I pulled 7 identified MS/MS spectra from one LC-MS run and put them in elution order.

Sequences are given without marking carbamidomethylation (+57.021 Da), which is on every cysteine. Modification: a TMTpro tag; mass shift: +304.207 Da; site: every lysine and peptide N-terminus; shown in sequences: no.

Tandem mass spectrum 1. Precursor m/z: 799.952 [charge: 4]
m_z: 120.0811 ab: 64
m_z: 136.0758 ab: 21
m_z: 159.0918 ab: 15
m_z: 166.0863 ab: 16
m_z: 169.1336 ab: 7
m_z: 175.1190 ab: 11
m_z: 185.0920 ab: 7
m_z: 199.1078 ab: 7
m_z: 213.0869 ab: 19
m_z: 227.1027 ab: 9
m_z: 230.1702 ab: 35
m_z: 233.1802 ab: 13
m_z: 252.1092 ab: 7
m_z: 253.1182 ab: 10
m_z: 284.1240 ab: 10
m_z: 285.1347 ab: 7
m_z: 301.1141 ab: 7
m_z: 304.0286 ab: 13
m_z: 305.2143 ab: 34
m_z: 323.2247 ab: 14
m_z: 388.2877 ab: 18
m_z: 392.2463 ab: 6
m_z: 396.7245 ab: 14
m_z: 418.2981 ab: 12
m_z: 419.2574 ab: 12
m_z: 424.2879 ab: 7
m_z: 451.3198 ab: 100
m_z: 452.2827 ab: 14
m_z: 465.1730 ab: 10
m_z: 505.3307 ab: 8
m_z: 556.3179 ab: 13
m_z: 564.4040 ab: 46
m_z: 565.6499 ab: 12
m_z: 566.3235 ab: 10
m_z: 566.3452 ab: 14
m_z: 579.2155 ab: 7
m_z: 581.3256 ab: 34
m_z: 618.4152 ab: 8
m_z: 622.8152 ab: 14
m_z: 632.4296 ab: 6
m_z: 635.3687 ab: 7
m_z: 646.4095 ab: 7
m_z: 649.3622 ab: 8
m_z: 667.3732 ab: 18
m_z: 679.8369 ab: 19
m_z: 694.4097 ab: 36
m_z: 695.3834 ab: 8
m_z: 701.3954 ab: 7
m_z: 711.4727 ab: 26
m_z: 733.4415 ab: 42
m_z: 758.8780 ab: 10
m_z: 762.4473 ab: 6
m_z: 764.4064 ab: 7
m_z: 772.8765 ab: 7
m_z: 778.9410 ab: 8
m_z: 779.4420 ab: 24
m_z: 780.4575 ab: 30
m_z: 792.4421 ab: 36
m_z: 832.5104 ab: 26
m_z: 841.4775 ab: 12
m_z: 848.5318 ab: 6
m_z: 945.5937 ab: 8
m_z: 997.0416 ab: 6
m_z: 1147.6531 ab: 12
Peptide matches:
  FEIFSTSISKDELQNHFIK at M+1 (good)
  FEIFSTSISKDELQN[Deamidated]HFIK (speculative)
Chemical formula: C129[13C]21H234N28[15N]6O41
Backbone bonds with an ion: 9 of 18
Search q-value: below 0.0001
Assignments, assuming the first: 120.0811: imm. F, 305.2143: tag ion, 424.2879: a1, 451.3198: y1, 452.2827: b1, 564.4040: y2, 581.3256: b2, 635.3687: int(SKD), 694.4097: b3, 711.4727: y3, 764.4064: int(SKDE), 841.4775: b4, 848.5318: y4, 997.0416: b12++

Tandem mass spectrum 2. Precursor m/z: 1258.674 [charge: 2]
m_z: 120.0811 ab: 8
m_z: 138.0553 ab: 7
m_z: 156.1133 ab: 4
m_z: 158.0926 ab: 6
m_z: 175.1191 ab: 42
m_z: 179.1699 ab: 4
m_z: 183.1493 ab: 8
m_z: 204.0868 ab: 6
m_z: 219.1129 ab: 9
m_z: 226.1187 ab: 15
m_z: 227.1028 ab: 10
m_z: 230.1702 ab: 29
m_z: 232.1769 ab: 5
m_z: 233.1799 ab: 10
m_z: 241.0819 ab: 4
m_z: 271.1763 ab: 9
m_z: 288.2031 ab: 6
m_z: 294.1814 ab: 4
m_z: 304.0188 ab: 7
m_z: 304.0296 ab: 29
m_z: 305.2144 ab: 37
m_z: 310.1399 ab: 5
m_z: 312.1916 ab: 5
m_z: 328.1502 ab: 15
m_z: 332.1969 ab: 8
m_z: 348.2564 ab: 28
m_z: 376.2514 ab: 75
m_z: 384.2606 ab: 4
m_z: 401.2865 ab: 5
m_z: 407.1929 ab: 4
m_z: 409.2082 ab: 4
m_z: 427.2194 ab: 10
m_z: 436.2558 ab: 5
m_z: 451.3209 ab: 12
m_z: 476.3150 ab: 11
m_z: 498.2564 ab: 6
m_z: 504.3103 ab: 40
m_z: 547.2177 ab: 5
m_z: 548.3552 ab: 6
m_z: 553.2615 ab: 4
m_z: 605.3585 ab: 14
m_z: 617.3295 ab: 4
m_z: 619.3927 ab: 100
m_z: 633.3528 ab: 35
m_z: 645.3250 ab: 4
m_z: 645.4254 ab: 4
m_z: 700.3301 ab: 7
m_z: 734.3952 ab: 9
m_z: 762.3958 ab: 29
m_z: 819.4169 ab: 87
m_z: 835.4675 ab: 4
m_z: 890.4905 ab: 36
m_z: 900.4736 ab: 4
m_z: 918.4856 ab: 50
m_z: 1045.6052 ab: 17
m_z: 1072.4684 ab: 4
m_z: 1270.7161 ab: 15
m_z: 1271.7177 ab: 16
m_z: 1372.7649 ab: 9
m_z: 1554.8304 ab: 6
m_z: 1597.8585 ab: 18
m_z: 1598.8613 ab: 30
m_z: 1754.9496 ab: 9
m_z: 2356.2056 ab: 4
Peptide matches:
  AQEEGVPETPQPLTDAFLLR at M+1 (firm)
Chemical formula: C106[13C]7H180N26[15N]2O36
Backbone bonds with an ion: 14 of 19
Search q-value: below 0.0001
Organism: Rattus norvegicus
Assignments: 120.0811: imm. F, 158.0926: y1-NH3, 175.1191: y1, 219.1129: int(AF), 226.1187: int(PQ), 227.1028: int(PE), 271.1763: y2-NH3, 288.2031: y2, 294.1814: int(PLT-H2O), 305.2144: tag ion, 310.1399: int(PET-H2O), 312.1916: int(PLT), 328.1502: int(PET), 332.1969: int(AFL), 348.2564: a1, 376.2514: b1, 384.2606: y3-NH3, 401.2865: y3, 427.2194: int(VPET), 436.2558: int(PQPL), 476.3150: a2, 498.2564: int(PLTDA), 504.3103: b2, 548.3552: y4, 553.2615: int(PETPQ), 605.3585: a3, 619.3927: y5, 633.3528: b3, 645.3250: int(PLTDAF), 734.3952: a4, 762.3958: b4, 819.4169: b5, 835.4675: y7, 890.4905: a6, 900.4736: b6-H2O, 918.4856: b6, 1045.6052: y9, 1270.7161: y11, 1271.7177: y11 iso1, 1597.8585: y14, 1598.8613: y14 iso1

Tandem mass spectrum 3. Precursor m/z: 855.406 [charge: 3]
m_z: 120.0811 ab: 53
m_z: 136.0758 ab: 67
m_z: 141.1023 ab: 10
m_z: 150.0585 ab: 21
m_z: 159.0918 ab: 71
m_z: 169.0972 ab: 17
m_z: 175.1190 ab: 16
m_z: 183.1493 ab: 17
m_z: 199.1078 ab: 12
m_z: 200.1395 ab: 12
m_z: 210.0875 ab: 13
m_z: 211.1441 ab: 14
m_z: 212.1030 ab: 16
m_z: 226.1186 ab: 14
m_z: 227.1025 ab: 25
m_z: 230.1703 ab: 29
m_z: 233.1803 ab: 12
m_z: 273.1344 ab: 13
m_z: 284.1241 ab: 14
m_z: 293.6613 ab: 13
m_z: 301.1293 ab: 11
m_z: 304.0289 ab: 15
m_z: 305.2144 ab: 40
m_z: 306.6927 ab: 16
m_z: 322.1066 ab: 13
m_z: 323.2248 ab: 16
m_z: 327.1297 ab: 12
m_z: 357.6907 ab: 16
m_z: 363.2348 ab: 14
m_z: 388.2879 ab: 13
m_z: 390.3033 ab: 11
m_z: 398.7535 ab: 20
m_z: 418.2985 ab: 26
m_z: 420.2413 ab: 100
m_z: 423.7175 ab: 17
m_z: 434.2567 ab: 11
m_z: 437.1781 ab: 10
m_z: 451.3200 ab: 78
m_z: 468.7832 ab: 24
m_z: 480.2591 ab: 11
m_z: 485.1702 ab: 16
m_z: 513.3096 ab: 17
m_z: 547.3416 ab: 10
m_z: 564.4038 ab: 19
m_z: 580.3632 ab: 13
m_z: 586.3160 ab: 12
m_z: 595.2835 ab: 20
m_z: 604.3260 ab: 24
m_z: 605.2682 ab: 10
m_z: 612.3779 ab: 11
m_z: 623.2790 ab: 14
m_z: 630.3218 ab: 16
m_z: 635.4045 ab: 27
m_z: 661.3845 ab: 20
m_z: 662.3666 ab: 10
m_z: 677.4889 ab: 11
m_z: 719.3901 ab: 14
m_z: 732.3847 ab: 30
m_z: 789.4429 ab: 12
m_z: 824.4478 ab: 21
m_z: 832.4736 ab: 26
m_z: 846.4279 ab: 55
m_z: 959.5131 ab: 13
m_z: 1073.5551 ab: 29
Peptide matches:
  DPSQNINWVVPEGGGGPAYN[Deamidated]GM (good)
Chemical formula: C106[13C]7H167N27[15N]2O37S
Backbone bonds with an ion: 9 of 21
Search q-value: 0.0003
Organism: Rattus norvegicus
Assignments: 136.0758: imm. Y, 150.0585: y1, 159.0918: imm. W, 212.1030: int(GGP), 226.1186: int(GPA), 284.1241: int(PEG), 305.2144: tag ion, 322.1066: y3, 420.2413: b1, 485.1702: y4, 586.3160: b3-H2O, 604.3260: b3, 732.3847: b4, 846.4279: b5, 959.5131: b6, 1073.5551: b7

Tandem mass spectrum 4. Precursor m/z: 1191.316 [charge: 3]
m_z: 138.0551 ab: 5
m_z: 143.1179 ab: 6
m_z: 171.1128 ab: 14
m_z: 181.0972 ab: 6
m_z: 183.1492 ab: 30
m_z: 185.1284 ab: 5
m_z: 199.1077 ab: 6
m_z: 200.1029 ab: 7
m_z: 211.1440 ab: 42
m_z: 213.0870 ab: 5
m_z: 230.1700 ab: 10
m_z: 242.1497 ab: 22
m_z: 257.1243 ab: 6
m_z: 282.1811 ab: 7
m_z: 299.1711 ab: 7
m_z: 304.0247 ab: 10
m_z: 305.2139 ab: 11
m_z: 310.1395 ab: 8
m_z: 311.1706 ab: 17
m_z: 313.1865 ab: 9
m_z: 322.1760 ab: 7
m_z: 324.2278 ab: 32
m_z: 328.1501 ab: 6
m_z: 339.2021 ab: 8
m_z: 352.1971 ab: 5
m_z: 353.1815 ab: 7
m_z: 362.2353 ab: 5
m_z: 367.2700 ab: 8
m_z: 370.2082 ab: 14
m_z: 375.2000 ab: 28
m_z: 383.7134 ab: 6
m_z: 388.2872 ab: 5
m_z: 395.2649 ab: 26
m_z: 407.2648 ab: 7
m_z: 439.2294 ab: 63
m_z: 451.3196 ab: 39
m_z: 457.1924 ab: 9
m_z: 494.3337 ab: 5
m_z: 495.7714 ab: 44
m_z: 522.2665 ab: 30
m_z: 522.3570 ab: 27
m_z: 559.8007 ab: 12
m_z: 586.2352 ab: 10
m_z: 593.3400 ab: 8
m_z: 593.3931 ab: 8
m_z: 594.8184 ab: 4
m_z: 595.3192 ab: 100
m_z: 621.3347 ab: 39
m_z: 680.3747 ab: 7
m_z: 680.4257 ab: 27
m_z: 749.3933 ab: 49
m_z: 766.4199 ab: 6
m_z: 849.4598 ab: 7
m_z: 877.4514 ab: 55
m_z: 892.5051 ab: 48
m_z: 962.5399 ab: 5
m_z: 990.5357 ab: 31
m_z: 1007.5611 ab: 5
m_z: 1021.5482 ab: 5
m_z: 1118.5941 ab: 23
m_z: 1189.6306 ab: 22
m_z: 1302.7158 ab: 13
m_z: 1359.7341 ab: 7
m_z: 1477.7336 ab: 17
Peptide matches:
  GCVQQLQAIGLQPLLAVPTEEEPDSAAK at M+1 (firm)
Chemical formula: C144[13C]14H262N36[15N]4O50S
Backbone bonds with an ion: 17 of 27
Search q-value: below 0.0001
Organism: Rattus norvegicus
Assignments: 143.1179: int(IG-CO), 171.1128: int(IG), 181.0972: int(PT-H2O), 183.1492: int(PL-CO), 185.1284: int(AI), 199.1077: int(PT), 200.1029: int(QA), 211.1440: int(PL), 213.0870: int(PD), 242.1497: int(QL), 257.1243: int(QQ), 299.1711: int(GLQ), 305.2139: tag ion, 310.1395: int(PTE-H2O), 313.1865: int(LQA), 324.2278: int(PLL), 328.1501: int(PTE), 339.2021: int(LQP), 362.2353: b1, 370.2082: int(QQL), 395.2649: int(PLLA), 451.3196: y1, 457.1924: int(PTEE), 494.3337: int(PLLAV), 522.2665: b2, 522.3570: y2, 586.2352: int(PTEEE), 593.3400: a3, 593.3931: y3, 621.3347: b3, 680.4257: y4, 749.3933: b4, 849.4598: a5, 877.4514: b5, 892.5051: y6, 962.5399: a6, 990.5357: b6, 1021.5482: y7, 1118.5941: b7, 1189.6306: b8, 1302.7158: b9, 1359.7341: b10, 1477.7336: y11

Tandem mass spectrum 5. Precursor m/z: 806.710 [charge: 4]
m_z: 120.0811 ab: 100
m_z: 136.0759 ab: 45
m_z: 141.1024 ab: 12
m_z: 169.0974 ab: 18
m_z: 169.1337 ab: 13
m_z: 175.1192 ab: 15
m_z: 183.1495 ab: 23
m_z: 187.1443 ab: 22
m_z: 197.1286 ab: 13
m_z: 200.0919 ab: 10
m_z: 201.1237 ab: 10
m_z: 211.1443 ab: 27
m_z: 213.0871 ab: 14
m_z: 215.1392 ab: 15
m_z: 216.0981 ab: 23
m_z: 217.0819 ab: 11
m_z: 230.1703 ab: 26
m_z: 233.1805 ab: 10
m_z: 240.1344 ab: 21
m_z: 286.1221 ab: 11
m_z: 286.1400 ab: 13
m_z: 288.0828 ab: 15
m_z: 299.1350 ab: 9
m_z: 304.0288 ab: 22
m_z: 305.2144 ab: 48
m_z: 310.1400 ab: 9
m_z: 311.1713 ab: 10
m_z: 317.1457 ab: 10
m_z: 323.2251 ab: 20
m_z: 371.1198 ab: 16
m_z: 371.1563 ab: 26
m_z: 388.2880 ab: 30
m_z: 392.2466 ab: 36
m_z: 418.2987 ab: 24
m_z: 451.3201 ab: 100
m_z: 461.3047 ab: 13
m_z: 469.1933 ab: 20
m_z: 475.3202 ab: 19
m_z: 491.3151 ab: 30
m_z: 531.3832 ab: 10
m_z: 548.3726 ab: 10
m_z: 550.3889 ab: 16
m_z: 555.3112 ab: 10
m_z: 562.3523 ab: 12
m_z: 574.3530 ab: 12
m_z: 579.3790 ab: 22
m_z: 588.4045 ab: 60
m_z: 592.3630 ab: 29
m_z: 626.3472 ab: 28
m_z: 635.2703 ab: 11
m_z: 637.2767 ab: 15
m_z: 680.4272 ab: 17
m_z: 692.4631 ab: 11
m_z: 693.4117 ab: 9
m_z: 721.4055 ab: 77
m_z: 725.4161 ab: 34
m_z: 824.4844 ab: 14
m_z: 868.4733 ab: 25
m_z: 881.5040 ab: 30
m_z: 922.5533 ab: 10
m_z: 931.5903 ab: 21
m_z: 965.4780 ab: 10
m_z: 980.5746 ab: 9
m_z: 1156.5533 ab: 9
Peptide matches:
  SYAVVGVPPDIM[Oxidation]GIGPAYAIPAALQK at M+1 (good)
Chemical formula: C137[13C]14H242N30[15N]4O40S
Backbone bonds with an ion: 11 of 25
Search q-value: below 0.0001
Assignments: 136.0759: imm. Y, 240.1344: int(PAA), 305.2144: tag ion, 310.1400: int(PPD), 392.2466: b1, 451.3201: y1, 555.3112: b2, 562.3523: y2-NH3, 579.3790: y2, 626.3472: b3, 692.4631: y3, 725.4161: b4, 824.4844: b5, 881.5040: b6, 931.5903: y6, 980.5746: b7

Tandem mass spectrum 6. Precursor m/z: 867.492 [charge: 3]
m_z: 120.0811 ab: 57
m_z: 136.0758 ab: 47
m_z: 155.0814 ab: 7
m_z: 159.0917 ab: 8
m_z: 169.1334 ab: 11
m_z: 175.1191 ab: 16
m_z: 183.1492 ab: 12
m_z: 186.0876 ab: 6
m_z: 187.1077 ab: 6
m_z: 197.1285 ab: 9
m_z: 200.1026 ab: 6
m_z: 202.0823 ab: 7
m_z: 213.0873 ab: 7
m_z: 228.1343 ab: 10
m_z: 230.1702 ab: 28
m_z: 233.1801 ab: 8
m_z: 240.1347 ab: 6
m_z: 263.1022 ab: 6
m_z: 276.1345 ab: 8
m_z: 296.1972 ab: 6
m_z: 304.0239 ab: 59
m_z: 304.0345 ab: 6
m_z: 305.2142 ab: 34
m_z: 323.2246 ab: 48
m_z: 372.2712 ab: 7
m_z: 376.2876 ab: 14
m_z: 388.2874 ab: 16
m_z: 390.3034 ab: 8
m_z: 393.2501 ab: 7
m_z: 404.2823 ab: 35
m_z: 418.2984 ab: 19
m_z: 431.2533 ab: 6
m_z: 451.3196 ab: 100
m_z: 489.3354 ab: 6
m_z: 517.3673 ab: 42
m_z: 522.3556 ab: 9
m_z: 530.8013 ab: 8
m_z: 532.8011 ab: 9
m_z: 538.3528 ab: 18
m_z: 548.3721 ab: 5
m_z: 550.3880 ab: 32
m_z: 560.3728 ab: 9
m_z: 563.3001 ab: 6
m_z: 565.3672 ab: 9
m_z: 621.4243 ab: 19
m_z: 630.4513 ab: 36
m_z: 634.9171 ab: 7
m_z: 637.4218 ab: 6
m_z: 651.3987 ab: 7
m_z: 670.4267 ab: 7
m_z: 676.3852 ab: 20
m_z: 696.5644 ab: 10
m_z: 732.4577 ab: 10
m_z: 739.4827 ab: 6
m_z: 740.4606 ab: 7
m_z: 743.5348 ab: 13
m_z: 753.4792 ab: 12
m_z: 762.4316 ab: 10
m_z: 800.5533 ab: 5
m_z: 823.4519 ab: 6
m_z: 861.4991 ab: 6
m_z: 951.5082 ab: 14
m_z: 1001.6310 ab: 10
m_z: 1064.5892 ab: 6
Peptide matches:
  EELFQLFGYGEVVFVSK at M+1 (good)
Chemical formula: C112[13C]14H189N21[15N]4O33
Backbone bonds with an ion: 8 of 16
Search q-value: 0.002
Assignments: 120.0811: imm. F, 136.0758: imm. Y, 305.2142: tag ion, 451.3196: y1, 538.3528: y2, 563.3001: b2, 637.4218: y3, 676.3852: b3, 823.4519: b4, 951.5082: b5, 1064.5892: b6

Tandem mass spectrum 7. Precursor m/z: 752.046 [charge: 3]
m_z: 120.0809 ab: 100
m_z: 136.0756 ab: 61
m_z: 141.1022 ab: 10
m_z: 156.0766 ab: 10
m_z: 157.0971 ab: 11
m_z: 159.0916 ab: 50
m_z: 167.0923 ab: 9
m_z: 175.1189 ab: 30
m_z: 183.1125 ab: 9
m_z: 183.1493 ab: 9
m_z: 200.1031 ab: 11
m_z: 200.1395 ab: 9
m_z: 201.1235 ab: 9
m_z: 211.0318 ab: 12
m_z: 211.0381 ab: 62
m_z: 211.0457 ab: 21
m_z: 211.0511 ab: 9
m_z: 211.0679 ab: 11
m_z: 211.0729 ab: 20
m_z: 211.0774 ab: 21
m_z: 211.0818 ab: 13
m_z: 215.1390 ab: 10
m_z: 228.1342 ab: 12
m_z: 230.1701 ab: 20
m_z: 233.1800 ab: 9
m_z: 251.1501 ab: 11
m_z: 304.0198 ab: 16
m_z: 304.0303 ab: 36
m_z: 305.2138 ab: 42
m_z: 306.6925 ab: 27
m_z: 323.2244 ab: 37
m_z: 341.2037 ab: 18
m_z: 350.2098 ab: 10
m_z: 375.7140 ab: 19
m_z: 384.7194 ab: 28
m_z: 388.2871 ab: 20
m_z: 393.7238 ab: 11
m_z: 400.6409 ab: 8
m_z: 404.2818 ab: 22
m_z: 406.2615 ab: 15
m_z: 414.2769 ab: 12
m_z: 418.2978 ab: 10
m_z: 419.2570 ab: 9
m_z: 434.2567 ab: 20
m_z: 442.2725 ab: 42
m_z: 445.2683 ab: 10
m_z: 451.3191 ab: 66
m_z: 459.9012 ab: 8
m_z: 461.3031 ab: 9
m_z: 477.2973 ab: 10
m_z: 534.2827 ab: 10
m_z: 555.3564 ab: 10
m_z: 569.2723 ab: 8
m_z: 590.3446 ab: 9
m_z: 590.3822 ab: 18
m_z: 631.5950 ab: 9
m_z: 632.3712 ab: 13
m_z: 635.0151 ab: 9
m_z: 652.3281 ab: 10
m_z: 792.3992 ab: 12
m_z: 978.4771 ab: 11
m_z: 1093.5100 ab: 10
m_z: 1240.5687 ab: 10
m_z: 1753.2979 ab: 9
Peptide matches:
  HIGSSVEFDWCAVSSIR (firm)
Chemical formula: C93[13C]7H153N25[15N]2O30S
Backbone bonds with an ion: 11 of 16
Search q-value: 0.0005
Organism: Rattus norvegicus
Peptide ends: one end was not made by the enzyme
Assignments: 120.0809: imm. F, 159.0916: imm. W, 175.1189: y1, 305.2138: tag ion, 306.6925: b3++, 341.2037: b4-H2O++, 350.2098: b4++, 384.7194: b5-H2O++, 393.7238: b5++, 414.2769: a1, 434.2567: b6-H2O++, 442.2725: b1, 555.3564: b2, 632.3712: y6, 792.3992: y7, 978.4771: y8, 1093.5100: y9, 1240.5687: y10

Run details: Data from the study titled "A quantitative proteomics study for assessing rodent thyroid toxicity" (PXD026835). organism=Rattus norvegicus. Tissue lysed in RIPA buffer with inhibitors; SP3 digestion with trypsin; TMTpro 16-plex labelling; two fractions; nano-LC (UltiMate 3000, NanoMate ESI) on Q Exactive HF, top-15 data-dependent acquisition. Experimental condition: strain: Wistar (RjHan:WI), male; material: liver; fraction: 2. Proteins were digested with trypsin. Spectra from Q Exactive HF, fragmentation method HCD.